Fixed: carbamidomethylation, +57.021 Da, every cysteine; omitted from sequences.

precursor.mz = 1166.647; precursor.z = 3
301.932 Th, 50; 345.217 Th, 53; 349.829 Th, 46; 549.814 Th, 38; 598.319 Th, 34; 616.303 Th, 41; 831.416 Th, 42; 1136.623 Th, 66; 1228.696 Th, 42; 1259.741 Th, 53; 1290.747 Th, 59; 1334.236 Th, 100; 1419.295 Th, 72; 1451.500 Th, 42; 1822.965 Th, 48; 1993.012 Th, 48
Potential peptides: unknown

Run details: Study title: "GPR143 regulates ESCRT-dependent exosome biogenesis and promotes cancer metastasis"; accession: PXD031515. In terms of species, the sample is from Homo sapiens. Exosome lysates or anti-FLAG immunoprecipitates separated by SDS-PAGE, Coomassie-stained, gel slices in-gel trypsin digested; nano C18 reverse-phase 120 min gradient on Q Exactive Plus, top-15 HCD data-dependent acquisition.